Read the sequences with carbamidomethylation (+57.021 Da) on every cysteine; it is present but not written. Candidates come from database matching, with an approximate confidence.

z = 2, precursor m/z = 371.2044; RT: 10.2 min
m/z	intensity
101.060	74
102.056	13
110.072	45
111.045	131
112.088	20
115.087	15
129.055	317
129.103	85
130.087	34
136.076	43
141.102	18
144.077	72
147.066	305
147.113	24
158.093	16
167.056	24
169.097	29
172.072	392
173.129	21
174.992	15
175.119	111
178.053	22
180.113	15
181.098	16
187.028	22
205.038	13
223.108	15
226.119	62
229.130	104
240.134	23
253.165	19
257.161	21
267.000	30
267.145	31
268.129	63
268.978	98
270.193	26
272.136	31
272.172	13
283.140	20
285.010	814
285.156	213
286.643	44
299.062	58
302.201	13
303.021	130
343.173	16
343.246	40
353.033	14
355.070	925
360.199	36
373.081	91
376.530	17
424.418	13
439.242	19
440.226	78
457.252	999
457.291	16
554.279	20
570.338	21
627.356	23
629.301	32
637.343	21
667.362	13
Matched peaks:
175.12  y1 +R
360.20  y3 +AN
457.25  y4 +P
229.13  y4++
570.34  y5 +I
627.36  y6 +G
172.07  b2 +NG
285.16  b3 +I
158.09  y1-NH3
272.14  y2-NH3
343.17  y3-NH3
439.24  y4-H2O
440.23  y4-NH3
267.15  b3-H2O
268.13  b3-NH3
144.08  a2
257.16  a3
283.14  PAN internal
112.09  imm. R-NH3
Sequence: NGIPANR
How sure: high, 95%
Modified residues: none
Chemical formula: C30H52N12O10
Calculated monoisotopic mass: 740.3929 Da
Precursor error: +1.8 ppm
Share of listed intensity explained: 37%
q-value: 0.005
Protein: Acyl-protein thioesterase 2 (LYPLA2, O95372)
Location: 109-115
Taxon: Homo sapiens
Observed mass: 740.394 Da
Stretches of unproven order: A5-N6

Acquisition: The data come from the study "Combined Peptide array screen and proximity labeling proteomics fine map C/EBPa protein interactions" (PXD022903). Sampled organism(s): Homo sapiens. For digestion, trypsin was used. Fragmentation mode: HCD.